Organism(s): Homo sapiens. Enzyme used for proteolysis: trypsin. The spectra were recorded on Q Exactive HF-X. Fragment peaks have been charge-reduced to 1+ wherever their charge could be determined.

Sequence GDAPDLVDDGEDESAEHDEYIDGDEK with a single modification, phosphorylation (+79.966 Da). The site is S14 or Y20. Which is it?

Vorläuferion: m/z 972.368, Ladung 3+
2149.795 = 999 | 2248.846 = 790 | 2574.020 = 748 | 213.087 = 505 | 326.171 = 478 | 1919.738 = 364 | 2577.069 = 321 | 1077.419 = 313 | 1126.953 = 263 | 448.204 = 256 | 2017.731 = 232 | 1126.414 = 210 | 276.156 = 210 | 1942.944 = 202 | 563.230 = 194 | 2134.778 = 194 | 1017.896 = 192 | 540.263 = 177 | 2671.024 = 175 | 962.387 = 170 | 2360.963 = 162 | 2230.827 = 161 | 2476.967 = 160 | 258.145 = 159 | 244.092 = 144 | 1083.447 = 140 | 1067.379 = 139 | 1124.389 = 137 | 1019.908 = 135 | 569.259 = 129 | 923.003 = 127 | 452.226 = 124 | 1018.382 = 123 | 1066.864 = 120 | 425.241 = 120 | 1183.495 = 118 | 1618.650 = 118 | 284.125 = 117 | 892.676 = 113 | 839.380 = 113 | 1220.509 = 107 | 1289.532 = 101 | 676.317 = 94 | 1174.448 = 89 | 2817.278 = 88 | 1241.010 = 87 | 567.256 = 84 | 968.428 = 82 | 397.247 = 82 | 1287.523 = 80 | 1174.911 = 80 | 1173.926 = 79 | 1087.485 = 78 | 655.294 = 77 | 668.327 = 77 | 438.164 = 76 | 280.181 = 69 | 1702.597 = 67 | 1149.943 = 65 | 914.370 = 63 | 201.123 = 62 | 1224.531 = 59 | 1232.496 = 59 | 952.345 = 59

S14 bears the modification, and the peptide is GDAPDLVDDGEDES[+79.9663]AEHDEYIDGDEK. There is a fit between y7 at 839.380, y9 at 1083.447 and y10 at 1220.509 and S14, and none between y7 at 839.380, y9 at 1083.447 and y10 at 1220.509 and Y20.

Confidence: 99%
Annotation: 276.156 -> y2, 448.204 -> y4, 563.230 -> y5, 676.317 -> y6, 839.380 -> y7, 968.428 -> y8, 1083.447 -> y9, 1220.509 -> y10, 2017.731 -> y17, 1066.864 -> y18++, 1124.389 -> y19++, 1173.926 -> y20++, 244.092 -> b3, 569.259 -> b6, 668.327 -> b7, 258.145 -> y2-H2O, 1618.650 -> y14-H3PO4, 1919.738 -> y17-H3PO4, 1017.896 -> y18-H3PO4++, 2149.795 -> y19-H3PO4, 2248.846 -> y20-H3PO4, 2476.967 -> y22-H3PO4, 2574.020 -> y23-H3PO4, 1287.523 -> y23-H3PO4++, 438.164 -> b5-H2O, 2671.024 -> b25-H3PO4, 213.087 -> internal PD, 284.125 -> internal DAP, 326.171 -> internal PDL, 425.241 -> internal PDLV, 540.263 -> internal PDLVD, 655.294 -> internal PDLVDD